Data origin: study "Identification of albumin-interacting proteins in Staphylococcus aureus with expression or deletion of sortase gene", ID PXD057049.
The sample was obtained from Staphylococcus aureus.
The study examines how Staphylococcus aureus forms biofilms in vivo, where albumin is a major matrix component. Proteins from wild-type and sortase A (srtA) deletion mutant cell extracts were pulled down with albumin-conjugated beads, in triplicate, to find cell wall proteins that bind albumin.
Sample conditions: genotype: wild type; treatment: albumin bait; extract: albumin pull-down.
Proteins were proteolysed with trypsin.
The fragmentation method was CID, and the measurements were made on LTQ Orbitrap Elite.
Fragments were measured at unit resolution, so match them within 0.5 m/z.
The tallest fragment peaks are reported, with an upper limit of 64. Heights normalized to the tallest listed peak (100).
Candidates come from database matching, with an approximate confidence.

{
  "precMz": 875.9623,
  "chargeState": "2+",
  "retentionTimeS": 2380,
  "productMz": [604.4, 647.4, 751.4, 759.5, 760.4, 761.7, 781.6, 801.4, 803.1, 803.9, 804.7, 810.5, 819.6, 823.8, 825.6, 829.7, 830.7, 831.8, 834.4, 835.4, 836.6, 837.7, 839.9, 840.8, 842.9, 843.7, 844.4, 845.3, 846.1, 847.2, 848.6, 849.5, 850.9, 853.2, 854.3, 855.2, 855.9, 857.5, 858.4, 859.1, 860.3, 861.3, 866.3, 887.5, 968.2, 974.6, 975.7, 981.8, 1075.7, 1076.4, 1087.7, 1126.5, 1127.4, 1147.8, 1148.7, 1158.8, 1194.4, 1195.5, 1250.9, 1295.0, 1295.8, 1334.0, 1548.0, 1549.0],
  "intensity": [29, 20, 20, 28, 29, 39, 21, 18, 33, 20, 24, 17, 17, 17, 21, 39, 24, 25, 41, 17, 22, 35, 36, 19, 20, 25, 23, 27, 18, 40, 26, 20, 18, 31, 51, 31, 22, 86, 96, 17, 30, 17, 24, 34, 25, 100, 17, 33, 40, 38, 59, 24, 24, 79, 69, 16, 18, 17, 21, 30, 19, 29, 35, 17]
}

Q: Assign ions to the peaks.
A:
- y9, 887.5
- y10 +S, 974.6
- y11 +L, 1087.7
- y12 +Y, 1250.9
- y16 2+, 810.5
- b15, 1548.0
- b6-NH3, 647.4
- b7-NH3, 760.4
- y7 or b7-H2O, 759.5
- y10 M+1, 975.7
- b15 M+1, 1549.0

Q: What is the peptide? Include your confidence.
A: MLAANYLSGAQNTLVGK, 99%

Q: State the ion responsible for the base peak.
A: Identity of m/z 974.6: y10 - the last 10 residues (SGAQNTLVGK), charge 1+.

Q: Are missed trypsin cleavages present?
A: Missed cleavages: none.

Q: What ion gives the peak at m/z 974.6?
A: Peak m/z 974.6 -> y10: the last 10 residues (SGAQNTLVGK), charge 1+.

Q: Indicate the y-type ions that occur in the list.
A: y9, y10, y11, y12 and y16.